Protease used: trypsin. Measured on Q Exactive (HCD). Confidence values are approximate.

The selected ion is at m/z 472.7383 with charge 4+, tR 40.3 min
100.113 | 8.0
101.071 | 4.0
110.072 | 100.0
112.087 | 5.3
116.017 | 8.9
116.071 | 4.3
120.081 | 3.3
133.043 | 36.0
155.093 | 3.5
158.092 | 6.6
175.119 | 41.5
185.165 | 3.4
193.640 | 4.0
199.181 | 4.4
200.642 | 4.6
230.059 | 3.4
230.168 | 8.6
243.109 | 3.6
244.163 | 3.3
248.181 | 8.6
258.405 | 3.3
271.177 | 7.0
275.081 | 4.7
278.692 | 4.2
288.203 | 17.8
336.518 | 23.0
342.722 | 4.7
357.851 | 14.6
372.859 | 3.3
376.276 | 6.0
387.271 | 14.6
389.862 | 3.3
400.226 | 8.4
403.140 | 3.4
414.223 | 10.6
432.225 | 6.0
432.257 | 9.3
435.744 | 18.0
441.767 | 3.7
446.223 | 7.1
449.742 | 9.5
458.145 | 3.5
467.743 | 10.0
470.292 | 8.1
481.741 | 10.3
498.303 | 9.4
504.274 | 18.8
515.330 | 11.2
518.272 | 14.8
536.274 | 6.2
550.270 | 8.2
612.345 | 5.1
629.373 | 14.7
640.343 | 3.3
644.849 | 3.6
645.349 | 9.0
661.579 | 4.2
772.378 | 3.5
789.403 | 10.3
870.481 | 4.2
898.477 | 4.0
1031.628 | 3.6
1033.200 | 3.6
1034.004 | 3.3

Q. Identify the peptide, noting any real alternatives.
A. [TMT6plex]-RTPM[Oxidation]C[Carbamidomethyl]AHC[Carbamidomethyl]NQVIR (prob. 0.99)

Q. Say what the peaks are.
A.
175.119  y1+ +R
288.203  y2+ +I
387.271  y3+ +V
515.330  y4+ +Q
629.373  y5+ +N
789.403  y6+ +C[Carbamidomethyl]
193.640  b1++ +[TMT6plex]-R
244.163  b2++ +T
446.223  b5++ +PM[Oxidation]C[Carbamidomethyl]
481.741  b6++ +A
550.270  b7++ +H
158.092  y1-NH3+
271.177  y2-NH3+
498.303  y4-NH3+
612.345  y5-NH3+
772.378  y6-NH3+
470.292  b2-NH3+
898.477  b6-CH4SO+
243.109  internal-NQ
275.081  internal-C[Carbamidomethyl]N
403.140  internal-C[Carbamidomethyl]NQ
101.071  immonium Q
110.072  immonium H
112.087  immonium R-NH3
133.043  immonium C(cam)
230.168  intact tag

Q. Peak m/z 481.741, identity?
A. The signal at m/z 481.741 is annotated b6++: the first 6 residues (RTPMCA), charge 2+.

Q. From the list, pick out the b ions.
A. b1, b2, b5, b6 and b7.